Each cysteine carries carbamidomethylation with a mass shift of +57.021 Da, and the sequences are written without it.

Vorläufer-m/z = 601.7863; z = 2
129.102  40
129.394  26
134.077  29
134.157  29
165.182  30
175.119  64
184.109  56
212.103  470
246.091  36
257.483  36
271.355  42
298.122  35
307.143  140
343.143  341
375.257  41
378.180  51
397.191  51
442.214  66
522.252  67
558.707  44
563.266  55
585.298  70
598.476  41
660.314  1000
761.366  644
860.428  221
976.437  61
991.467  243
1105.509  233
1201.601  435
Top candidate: PNMVTPGQACK
How sure: 99%
Close rivals: n/a
Theoretical neutral mass: 1201.5584 Da | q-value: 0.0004 | Protein: Fructose-bisphosphate aldolase (LOC113493218, A0A7E5VF44) | Position in protein: 259-269 | Protein's organism: Trichoplusia ni
What each peak is: 660.314 -> y6; 761.366 -> y7; 212.103 -> b2; 343.143 -> b3; 991.467 -> y9; 1105.509 -> y10; 860.428 -> y8; 307.143 -> y2; 442.214 -> b4; 184.109 -> a2; 563.266 -> y5; 378.180 -> y3; 129.102 -> y1-H2O; 246.091 -> internal NM

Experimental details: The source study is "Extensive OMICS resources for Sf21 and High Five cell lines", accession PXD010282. The study's record names Spodoptera frugiperda and Trichoplusia ni. Sample conditions: strain: High Five; material: cells; extract: tryptic peptides, high pH reversed-phase prefractionated; method: MaxQuant Andromeda peak list, HCD FTMS. The protease used was trypsin. Multiply charged fragments may be listed at their singly charged m/z, since the data were charge-deconvoluted.